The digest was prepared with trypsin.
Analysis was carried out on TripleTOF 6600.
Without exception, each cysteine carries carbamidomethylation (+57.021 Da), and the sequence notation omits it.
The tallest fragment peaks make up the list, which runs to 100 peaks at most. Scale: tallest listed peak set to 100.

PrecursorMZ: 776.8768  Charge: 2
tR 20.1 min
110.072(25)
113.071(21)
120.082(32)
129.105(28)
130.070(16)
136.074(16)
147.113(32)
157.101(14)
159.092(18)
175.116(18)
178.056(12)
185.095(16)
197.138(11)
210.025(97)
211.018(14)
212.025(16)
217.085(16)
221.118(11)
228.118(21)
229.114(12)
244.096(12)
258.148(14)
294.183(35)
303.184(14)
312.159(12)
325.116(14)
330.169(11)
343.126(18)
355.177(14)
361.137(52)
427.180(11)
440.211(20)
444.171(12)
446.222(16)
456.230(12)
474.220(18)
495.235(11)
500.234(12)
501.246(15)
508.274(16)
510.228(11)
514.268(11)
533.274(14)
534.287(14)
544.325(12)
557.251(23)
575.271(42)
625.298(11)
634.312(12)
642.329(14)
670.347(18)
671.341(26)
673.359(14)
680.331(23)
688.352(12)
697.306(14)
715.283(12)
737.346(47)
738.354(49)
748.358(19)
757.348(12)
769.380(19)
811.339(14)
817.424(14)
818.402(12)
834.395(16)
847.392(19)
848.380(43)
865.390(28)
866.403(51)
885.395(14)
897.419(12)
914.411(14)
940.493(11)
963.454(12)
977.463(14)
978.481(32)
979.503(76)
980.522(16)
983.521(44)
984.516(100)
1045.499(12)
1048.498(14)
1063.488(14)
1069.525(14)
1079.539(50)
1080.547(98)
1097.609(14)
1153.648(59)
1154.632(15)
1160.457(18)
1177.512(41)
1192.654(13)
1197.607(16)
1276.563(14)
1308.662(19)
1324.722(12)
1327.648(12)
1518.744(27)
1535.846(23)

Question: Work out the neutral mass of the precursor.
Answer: Mass (neutral) 1551.739 Da, computed as (m/z − 1.00728) × 2.

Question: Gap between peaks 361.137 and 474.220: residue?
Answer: For a gap of 113.083, the match is leucine or isoleucine (L/I), with residue mass 113.084.

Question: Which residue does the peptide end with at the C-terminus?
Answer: K, that is, lysine.

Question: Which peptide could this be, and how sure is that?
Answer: GSTDITIQGGDDVFK
ID confidence: near certain, 99%

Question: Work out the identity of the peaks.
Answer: y1 (147.113), y2 (294.183), y4 (508.274), y6 (680.331), y7 (737.346), y8 (865.390), y9 (978.481), y10 (1079.539), y14^2+ (748.358), b4 (361.137), b5 (474.220), b6 (575.271), b7 (688.352), b11 (1045.499), y8-H2O (847.392), y8-NH3 (848.380), b4-H2O (343.126), b6-H2O (557.251), b7-H2O (670.347), internal TDI-H2O (312.159), internal TDI (330.169), Imm-F (120.082)

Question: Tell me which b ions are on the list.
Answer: b4, b5, b6, b7 and b11.

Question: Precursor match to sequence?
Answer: Compared with the calculated m/z (776.8781), the error amounts to -1.7 ppm.

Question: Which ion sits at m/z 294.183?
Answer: For m/z 294.183, the assignment is y2: the last 2 residues (FK), charge 1+.